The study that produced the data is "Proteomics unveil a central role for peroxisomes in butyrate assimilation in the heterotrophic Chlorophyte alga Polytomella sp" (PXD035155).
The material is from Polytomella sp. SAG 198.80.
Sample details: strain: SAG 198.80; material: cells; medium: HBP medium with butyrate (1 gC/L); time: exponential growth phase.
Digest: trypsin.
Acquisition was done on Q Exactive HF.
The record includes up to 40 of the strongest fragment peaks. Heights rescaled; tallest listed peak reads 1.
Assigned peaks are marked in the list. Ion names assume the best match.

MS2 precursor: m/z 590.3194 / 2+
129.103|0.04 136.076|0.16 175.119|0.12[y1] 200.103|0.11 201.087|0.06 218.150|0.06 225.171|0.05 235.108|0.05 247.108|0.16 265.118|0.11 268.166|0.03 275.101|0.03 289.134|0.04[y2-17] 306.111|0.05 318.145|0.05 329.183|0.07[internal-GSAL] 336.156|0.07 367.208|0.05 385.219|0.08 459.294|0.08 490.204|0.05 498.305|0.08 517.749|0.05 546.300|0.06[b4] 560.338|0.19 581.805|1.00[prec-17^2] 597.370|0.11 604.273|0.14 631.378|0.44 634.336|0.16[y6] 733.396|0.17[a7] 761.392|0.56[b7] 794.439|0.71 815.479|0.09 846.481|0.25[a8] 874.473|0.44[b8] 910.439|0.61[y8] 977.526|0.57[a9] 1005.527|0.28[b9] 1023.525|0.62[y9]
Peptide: RIFEGSALMR [firm, 99%]
PTMs: none
Formula: C51H86N16O14S
Calculated monoisotopic mass: 1178.6230 Da
Mass error: +1.0 ppm
Matched intensity: 62%
Bond coverage: 6 of 9
Precursor neutral mass: 1178.624 Da
Order not fixed by the main ion series: F3-E4, G5-A7